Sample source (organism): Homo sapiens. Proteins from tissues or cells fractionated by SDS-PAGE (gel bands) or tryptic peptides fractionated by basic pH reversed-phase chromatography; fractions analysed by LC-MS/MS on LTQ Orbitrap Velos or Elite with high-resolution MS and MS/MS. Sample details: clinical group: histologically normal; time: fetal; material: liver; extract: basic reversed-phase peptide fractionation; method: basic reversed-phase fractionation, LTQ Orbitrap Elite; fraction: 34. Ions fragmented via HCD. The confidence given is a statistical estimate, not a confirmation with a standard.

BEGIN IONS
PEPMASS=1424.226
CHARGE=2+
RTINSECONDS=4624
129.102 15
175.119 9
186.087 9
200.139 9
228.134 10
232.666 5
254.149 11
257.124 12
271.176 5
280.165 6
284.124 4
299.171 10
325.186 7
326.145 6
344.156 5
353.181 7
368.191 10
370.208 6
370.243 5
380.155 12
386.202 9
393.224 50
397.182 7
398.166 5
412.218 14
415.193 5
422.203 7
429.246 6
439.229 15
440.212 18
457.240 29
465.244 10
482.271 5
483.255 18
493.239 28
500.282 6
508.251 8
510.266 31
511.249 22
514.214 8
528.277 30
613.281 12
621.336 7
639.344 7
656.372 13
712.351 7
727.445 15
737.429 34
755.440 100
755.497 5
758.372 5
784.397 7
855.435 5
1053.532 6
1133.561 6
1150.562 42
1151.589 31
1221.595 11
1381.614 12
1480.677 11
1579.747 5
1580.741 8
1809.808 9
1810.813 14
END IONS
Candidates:
1) GTLNAAKVPADTEVVC[Carbamidomethyl]APPTAYIDFAR, fairly high
Explained intensity: 66%
Cleavages seen: 12 of 26
Neutral mass: 2846.437 Da
Stretches of unproven order: G1-N4, P9-P18, P19-T20, F25-A26
Annotated peaks:
- 755.440: b(8)
- 393.224: y(3)
- 737.429: b(8)-H2O
- 510.266: b(6)-H2O
- 1151.589: y(21)-H2O++
- 528.277: b(6)
- 457.240: b(5)
- 511.249: b(6)-NH3
- 440.212: b(5)-NH3
- 439.229: b(5)-H2O
- 727.445: a(8)
- 656.372: b(7)
- 257.124: int. NAA
- 613.281: int. PADTEV
- 254.149: b(3)-H2O
- 299.171: int. LNA
- 228.134: int. LN
- 368.191: b(4)-H2O
- 200.139: int. AK
- 175.119: y(1)
- 186.087: int. NA
- 386.202: b(4)
- 508.251: y(4)
- 514.214: int. PADTE
- 639.344: b(7)-NH3
- 784.397: y(6)
- 621.336: y(5)
- 429.246: a(5)
- 500.282: a(6)
- 1053.532: y(9)
- 1133.561: y(10)-NH3
- 370.208: int. LNAA
- 855.435: y(7)
- 271.176: int. AAK
- 370.243: int. AAKV
- 284.124: int. PAD